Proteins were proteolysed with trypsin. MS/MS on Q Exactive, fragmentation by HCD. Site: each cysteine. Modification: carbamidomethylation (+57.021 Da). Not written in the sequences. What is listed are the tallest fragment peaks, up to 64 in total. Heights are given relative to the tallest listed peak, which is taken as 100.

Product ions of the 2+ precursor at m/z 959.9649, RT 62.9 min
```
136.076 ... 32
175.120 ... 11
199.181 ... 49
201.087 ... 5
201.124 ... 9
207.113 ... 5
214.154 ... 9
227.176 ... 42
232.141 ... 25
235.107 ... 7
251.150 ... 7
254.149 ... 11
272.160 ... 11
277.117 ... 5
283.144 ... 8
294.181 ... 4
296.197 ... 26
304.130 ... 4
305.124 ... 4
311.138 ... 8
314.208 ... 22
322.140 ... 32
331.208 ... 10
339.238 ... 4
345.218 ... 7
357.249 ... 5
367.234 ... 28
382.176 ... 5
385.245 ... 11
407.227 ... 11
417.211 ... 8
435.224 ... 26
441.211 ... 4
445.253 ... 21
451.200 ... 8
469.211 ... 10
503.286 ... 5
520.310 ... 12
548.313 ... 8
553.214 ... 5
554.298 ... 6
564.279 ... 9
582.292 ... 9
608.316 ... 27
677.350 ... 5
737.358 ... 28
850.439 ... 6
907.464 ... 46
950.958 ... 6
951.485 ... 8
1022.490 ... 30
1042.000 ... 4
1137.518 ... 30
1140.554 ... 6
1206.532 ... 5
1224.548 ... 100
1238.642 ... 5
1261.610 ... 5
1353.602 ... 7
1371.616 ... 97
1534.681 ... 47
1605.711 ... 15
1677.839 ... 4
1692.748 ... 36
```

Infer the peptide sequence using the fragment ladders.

Given a precursor m/z of 959.9649 and a charge of 2+, the neutral mass equals 1917.915 Da.

y-ion ladder, read starting at the C-terminus, from H2O plus a proton (19.018):
y1 175.120: +156.102 = R
y2 232.141: +57.021 = G
y3 331.208: +99.067 = V
y4 445.253: +114.045 = N
y5 608.316: +163.063 = Y
y6 737.358: +129.042 = E
y7 850.439: +113.081 = L/I
y8 907.464: +57.025 = G
y9 1022.490: +115.026 = D
y10 1137.518: +115.028 = D
y11 1224.548: +87.030 = S
y12 1371.616: +147.068 = F
y13 1534.681: +163.065 = Y
y14 1605.711: +71.030 = A
y15 1692.748: +87.037 = S
From the last y ion to the whole peptide (MH+): 226.17 = tentatively L/I + L/I

We read the b series from the N-terminus, starting from a proton (1.007):
b2 227.176: +226.169 = tentatively L/I + L/I
b3 314.208: +87.032 = S
b4 385.245: +71.037 = A
b5 548.313: +163.068 = Y

So far the sequence reads [gap 226.169]SAYFSDDGLEYNVGR, with masses in place of the unread parts. Leu and Ile weigh the same, so both are written L.

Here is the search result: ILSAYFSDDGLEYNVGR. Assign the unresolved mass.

Gap 226.169 -> IL (226.168)
Calculated mass 1917.911 Da; observed 1917.915 Da.

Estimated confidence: 0.99
Fragment ions: immonium Y = 136.076, y1 = 175.120, a2 = 199.181, int(LS) = 201.124, int(AY-CO) = 207.113, b2 = 227.176, y2 = 232.141, int(AY) = 235.107, int(LSA-H2O) = 254.149, int(LSA) = 272.160, int(YF-CO) = 283.144, b3-H2O = 296.197, int(SAY-H2O) = 304.130, int(YF) = 311.138, b3 = 314.208, int(SAY) = 322.140, y3 = 331.208, a4 = 357.249, b4-H2O = 367.234, int(AYF) = 382.176, b4 = 385.245, int(LSAY) = 435.224, y4 = 445.253, int(SAYF) = 469.211, a5 = 520.310, b5 = 548.313, y5 = 608.316, y6 = 737.358, y7 = 850.439, y8 = 907.464, precursor-H2O++ = 950.958, y9 = 1022.490, y10 = 1137.518, y11-H2O = 1206.532, y11 = 1224.548, y12-H2O = 1353.602, y12 = 1371.616, y13 = 1534.681, y14 = 1605.711, y15 = 1692.748